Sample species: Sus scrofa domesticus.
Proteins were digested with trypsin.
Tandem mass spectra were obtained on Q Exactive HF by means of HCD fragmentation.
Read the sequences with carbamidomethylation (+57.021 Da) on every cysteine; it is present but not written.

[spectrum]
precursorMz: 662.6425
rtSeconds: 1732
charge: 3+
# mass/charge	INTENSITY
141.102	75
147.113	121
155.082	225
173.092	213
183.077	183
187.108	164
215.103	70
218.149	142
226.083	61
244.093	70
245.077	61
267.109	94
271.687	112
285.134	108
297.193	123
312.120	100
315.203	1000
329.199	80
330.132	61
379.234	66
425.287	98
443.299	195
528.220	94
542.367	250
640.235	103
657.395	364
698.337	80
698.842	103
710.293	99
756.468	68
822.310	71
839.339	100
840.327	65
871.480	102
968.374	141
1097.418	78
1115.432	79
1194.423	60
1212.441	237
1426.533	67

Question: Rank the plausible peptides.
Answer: EAENFHEEEDVDVKPAK
Estimated confidence: confident, 99%

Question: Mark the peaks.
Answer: 147.113 (y1); 173.092 (a2); 183.077 (b2-18); 187.108 (internal-DV-28); 215.103 (internal-DV); 218.149 (y2); 226.083 (internal-EN-18); 244.093 (internal-EN); 245.077 (internal-ED); 267.109 (internal-HE); 271.687 (y5^2); 285.134 (internal-FH); 297.193 (y3-18); 312.120 (b3-18); 315.203 (y3); 329.199 (y6^2); 330.132 (b3); 425.287 (y4-18); 443.299 (y4); 528.220 (internal-ENFH); 542.367 (y5); 657.395 (y6); 698.337 (y12^2); 698.842 (y12^2 isotope); 710.293 (b6-18); 756.468 (y7); 839.339 (b7-18); 840.327 (b7-17); 871.480 (y8); 968.374 (b8-18); 1097.418 (b9-18); 1115.432 (b9); 1212.441 (b10-18); 1426.533 (b12-18)

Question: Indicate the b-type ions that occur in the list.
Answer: b3 and b9.

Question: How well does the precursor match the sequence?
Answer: The calculated m/z equals 662.6411; accordingly, the error equals +2.1 ppm.